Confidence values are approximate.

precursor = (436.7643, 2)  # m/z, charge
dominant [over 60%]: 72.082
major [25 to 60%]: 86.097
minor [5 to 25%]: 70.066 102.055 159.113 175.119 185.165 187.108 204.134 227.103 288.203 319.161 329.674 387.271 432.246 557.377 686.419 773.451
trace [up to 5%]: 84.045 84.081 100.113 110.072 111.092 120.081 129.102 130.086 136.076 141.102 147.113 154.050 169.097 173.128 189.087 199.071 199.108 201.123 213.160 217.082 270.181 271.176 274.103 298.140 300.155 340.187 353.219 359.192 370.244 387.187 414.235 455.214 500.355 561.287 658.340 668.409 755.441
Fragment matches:
* 175.119 = y1 +R
* 288.203 = y2 +L
* 387.271 = y3 +V
* 500.355 = y4 +L
* 557.377 = y5 +G
* 686.419 = y6 +E
* 773.451 = y7 +S
* 187.108 = b2 +VS
* 271.176 = y2-NH3
* 370.244 = y3-NH3
* 668.409 = y6-H2O
* 755.441 = y7-H2O
* 169.097 = b2-H2O
* 298.140 = b3-H2O
* 159.113 = a2
* 185.165 = int. LV-CO
* 189.087 = int. SE-CO
* 199.071 = int. SE-H2O
* 213.160 = int. LV
* 217.082 = int. SE
* 270.181 = int. GLV
* 274.103 = int. SEG
* 300.155 = int. EGL
* 387.187 = int. SEGL
* 72.082 = V immonium
* 84.045 = E-H2O immonium
* 86.097 = L/I immonium
* 102.055 = E immonium
Putative peptide: VSEGLVLR
Reliability: 0.99
Chemical formula: C38H69N11O12
Error: +1.5 ppm
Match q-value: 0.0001
Neutral mass: 871.514 Da
Residues the ladder does not order: none

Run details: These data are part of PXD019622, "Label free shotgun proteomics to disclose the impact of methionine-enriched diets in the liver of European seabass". Taxonomy: Dicentrarchus labrax. Experimental condition: material: liver; time: 85 days of feeding. Enzyme used for proteolysis: trypsin. The instrument was Q Exactive.